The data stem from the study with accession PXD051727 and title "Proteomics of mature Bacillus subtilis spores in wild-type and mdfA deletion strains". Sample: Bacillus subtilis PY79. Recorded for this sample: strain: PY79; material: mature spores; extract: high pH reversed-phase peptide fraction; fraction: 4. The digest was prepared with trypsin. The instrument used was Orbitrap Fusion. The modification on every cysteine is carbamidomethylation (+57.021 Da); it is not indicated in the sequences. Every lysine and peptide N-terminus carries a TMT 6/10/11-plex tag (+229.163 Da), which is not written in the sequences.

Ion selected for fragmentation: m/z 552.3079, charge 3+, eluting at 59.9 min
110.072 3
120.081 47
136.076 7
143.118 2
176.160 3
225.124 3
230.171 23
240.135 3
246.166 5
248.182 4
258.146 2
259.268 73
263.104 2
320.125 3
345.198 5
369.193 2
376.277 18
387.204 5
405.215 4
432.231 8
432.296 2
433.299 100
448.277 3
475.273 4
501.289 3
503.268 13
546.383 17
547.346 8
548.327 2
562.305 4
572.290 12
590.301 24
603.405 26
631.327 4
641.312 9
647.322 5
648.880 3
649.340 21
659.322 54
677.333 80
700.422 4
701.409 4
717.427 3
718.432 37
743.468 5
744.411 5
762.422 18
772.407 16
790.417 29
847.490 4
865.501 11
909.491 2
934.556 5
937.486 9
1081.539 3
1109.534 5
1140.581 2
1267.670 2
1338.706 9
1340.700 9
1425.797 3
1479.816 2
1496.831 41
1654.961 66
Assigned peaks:
Imm-F	120.081
whole tag	230.171
int. FN[Deamidated]	263.104
int. FN[Deamidated]G	320.125
b1	345.198
y1	376.277
b2	432.231
y2	433.299
a3	475.273
b3	503.268
y3	546.383
a4	562.305
b4-H2O	572.290
b4	590.301
y4	603.405
a5	649.340
b5-H2O	659.322
b5	677.333
y5-NH3	701.409
y5	718.432
a6	762.422
b6-H2O	772.407
b6	790.417
y6	865.501
a7	909.491
b7	937.486
a9	1081.539
b9	1109.534
Candidate peptides:
  DSASSIFN[Deamidated]GIGK (confidence 0.99)
Mods: deamidation on N8 | Formula: C67[13C]8H121N15[15N]2O24 | Mass error: +2.4 ppm | Bonds covered: 11 of 11 | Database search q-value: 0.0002 | Protein's organism: Bacillus subtilis | Neutral mass: 1653.902 Da | Residues whose order the peaks leave open: none